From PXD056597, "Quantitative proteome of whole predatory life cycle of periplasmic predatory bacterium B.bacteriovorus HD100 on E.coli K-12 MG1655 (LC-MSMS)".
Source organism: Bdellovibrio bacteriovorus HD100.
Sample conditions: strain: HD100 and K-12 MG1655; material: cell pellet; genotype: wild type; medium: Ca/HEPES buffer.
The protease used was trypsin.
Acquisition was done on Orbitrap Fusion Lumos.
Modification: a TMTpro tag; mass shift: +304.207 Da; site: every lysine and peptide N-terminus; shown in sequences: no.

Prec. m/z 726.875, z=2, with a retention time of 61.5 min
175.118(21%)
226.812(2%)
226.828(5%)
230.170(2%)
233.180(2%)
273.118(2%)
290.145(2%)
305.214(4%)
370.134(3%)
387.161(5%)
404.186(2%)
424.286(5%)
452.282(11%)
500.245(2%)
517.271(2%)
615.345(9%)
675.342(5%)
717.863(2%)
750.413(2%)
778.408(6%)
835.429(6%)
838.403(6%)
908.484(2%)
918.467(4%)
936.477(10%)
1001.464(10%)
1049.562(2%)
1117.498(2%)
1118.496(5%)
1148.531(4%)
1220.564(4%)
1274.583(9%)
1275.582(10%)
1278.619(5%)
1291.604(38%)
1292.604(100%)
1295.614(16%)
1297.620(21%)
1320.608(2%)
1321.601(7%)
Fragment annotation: 175.118: y1, 452.282: b1, 936.477: b5, 1001.464: y8, 615.345: b2, 838.403: y7, 835.429: b4, 778.408: b3, 387.161: y3-NH3, 424.286: a1, 675.342: y6, 1278.619: b8, 305.214: intact tag, 918.467: b5-H2O, 1049.562: b6, 517.271: y4, 750.413: a3, 404.186: y3, 717.863: prec-H2O 2+, 908.484: a5, 290.145: y2, 500.245: y4-NH3, 273.118: y2-NH3
Best match: FYYGTINDR (prob. 99%)
Mods: only the fixed ones; Chemical formula: C61[13C]7H98N14[15N]2O19; Monoisotopic mass: 1451.7370 Da; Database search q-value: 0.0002; Taxon: Bdellovibrio bacteriovorus; Measured neutral mass: 1451.735 Da